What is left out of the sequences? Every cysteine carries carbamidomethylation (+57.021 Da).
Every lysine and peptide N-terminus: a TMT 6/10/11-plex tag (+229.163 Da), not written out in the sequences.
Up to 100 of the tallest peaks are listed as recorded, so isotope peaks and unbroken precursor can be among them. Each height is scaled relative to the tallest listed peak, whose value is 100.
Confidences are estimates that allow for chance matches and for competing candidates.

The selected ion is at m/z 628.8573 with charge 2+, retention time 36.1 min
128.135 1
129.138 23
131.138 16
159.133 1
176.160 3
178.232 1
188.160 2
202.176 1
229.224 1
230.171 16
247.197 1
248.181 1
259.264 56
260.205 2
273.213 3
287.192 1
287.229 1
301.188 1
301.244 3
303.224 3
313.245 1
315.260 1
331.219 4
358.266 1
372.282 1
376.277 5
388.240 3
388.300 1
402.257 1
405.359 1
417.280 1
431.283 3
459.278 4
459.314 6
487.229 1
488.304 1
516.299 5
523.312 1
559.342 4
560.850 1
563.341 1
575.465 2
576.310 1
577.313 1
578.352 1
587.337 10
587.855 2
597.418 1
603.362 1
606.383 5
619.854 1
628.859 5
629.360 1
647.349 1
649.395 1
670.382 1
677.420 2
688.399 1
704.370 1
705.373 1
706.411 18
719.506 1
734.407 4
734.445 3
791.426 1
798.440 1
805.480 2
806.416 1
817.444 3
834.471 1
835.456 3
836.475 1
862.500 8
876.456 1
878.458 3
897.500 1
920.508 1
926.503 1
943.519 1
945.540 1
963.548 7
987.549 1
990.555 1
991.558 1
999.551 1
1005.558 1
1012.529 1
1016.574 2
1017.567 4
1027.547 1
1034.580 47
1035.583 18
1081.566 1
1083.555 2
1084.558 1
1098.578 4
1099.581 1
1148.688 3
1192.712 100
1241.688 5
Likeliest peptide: TGAGAFM[Oxidation]K (prob. 0.90)
PTMs: oxidation on M7
Calculated mass: 1255.7000 Da
Precursor error: +0.0 ppm
Intensity explained: 35%
Cleavages seen: 7 of 7
Species: Bacillus subtilis
Order taken from the database: none
Fragment annotation:
mz,ion
128.135,reporter ion
129.138,reporter ion
131.138,reporter ion
230.171,tag ion
303.224,a1
331.219,b1
358.266,y1-H2O
376.277,y1
388.240,b2
431.283,a3
459.278,b3
459.314,y2-CH4SO
488.304,a4
516.299,b4
523.312,y2
559.342,a5
587.337,b5
606.383,y3-CH4SO
619.854,p-H2O 2+
628.859,p 2+
629.360,p 2+ isotope
670.382,y3
677.420,y4-CH4SO
706.411,a6
734.407,b6
734.445,y5-CH4SO
798.440,y5
805.480,y6-CH4SO
817.444,b7-CH4SO
862.500,y7-CH4SO
926.503,y7

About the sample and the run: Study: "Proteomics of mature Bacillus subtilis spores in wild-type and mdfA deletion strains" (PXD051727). The sample comes from Bacillus subtilis PY79. Sample conditions: strain: PY79; material: mature spores; extract: high pH reversed-phase peptide fraction; fraction: 6. Protease: trypsin. The spectra were recorded on Orbitrap Fusion.